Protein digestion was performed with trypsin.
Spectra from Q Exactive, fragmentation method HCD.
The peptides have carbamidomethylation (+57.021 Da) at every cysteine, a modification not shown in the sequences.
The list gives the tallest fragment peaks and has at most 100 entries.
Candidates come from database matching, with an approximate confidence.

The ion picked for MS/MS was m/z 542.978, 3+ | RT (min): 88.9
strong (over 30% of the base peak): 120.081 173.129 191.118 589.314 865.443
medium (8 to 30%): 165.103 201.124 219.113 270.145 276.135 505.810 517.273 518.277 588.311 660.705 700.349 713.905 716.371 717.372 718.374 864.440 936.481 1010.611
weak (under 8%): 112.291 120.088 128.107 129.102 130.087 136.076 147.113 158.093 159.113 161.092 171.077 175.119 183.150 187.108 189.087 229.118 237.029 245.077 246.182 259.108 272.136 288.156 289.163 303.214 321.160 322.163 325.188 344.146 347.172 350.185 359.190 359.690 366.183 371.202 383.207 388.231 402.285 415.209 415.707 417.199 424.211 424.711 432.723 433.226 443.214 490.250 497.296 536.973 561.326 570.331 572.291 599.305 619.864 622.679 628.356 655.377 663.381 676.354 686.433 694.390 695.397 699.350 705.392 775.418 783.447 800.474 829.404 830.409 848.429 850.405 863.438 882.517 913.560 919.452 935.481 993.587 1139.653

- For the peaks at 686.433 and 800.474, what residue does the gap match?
  The residue matching the gap of 114.041 is asparagine (N), residue mass 114.043.

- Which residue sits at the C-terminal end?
  K, lysine.

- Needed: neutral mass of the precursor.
  From (m/z − 1.00728) × 3 we get 1625.912 Da.

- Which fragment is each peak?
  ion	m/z
y1 +K	147.113
y2 +R	303.214
y3 +V	402.285
y6 +GNL	686.433
y7 +N	800.474
y8 +L	913.560
y9 +P	1010.611
y9++	505.810
y10 +E	1139.653
y10++	570.331
y11++ +V	619.864
y12++ +S	663.381
y13++ +T	713.905
b2 +TV	201.124
y1-H2O	129.102
y1-NH3	130.087
y7-NH3	783.447
y9-NH3	993.587
y9-NH3++	497.296
y10-H2O++	561.326
y13-NH3++	705.392
b6-H2O	599.305
a2	173.129
parent-H2O+++	536.973
int VTS-H2O	270.145
int VTS	288.156
int PLN	325.188
int TSVE	417.199

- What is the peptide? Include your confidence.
  TVTSVEPLNGNLVRK (confidence 99%)
Probable co-eluting peptide: GGIRYSTDVSVDEVK, charge 3, m/z 542.28; its peaks: y2 246.182, y4 490.250, y6 676.354, y7 775.418, b8 850.405